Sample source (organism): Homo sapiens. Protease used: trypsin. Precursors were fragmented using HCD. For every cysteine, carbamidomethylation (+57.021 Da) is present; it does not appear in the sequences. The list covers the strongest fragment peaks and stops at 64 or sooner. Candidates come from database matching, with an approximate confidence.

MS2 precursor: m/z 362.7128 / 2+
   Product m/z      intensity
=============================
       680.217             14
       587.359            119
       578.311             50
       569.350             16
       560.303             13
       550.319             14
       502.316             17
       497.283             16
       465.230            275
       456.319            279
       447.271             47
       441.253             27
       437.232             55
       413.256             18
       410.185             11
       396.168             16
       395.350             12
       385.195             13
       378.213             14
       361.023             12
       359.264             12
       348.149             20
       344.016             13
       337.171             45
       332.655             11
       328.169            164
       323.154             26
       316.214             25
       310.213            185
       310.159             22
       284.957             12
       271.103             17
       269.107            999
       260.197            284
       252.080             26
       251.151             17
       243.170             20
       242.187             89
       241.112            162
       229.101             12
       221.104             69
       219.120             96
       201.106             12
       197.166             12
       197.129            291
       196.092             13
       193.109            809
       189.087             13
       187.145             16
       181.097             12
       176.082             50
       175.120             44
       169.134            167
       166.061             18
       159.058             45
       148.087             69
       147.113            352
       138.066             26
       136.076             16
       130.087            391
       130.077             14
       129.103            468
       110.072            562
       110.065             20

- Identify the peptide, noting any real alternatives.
  HMPVLK - 0.99

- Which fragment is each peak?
    269.107 b2+
  110.072 imm. H
  129.103 y1-H2O+
  130.087 y1-NH3+
  147.113 y1+
  197.129 internal-PV
  260.197 y2+
  456.319 y4+
  465.230 b4+
  310.213 internal-PVL
  169.134 internal-PV-CO
  328.169 internal-MPV
  241.112 a2+
  587.359 y5+
  242.187 y2-H2O+
  437.232 a4+
  578.311 b5+
  441.253 internal-MPVL
  348.149 b3-H2O+
  243.170 y2-NH3+
  550.319 a5+
  560.303 b5-H2O+
  359.264 y3+
  201.106 internal-MP-CO
  229.101 internal-MP